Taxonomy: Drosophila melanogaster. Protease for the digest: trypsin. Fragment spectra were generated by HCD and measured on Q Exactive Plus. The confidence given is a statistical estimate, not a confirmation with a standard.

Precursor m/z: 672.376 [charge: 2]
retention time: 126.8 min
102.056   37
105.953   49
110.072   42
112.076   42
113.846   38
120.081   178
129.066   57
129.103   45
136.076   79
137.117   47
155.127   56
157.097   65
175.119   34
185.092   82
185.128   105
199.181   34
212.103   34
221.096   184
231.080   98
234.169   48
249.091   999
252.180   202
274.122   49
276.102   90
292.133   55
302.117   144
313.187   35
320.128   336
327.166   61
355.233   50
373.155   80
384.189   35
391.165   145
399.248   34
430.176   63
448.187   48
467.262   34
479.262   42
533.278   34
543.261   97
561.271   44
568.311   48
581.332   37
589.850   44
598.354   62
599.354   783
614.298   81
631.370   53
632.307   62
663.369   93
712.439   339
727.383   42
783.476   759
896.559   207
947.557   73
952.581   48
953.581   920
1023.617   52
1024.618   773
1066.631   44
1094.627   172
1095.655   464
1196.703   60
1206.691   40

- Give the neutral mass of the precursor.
  Computed: 1342.737 Da. Method: (m/z − 1.00728) × 2.

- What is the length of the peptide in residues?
  It has 13 residues.

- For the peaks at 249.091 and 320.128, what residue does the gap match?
  The observed gap, 71.037, agrees with the residue mass of alanine (A), 71.037.

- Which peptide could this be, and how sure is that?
  M[Oxidation]TAAGLALPFGLR[Label:13C(6)15N(4)] (prob. 0.99)

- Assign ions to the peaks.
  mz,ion
249.09,b2+
953.58,y9+
599.35,y5+
1024.62,y10+
783.48,y7+
1095.66,y11+
712.44,y6+
320.13,b3+
896.56,y8+
221.10,a2+
120.08,imm(F)
391.17,b4+
302.12,b3-H2O+
185.13,y1+
231.08,b2-H2O+
543.26,b6-H2O+
663.37,precursor-H2O++
185.09,b2-CH4SO+
614.30,b7-H2O+
373.16,b4-H2O+
430.18,b5-H2O+
632.31,b7+
327.17,b4-CH4SO+
1196.70,y12+
129.07,internal-AG
292.13,a3+
355.23,y3+
448.19,b5+
568.31,b7-CH4SO+
589.85,y12-H2O++
561.27,b6+
727.38,b8-H2O+
384.19,b5-CH4SO+
313.19,internal-AAGL
533.28,a6+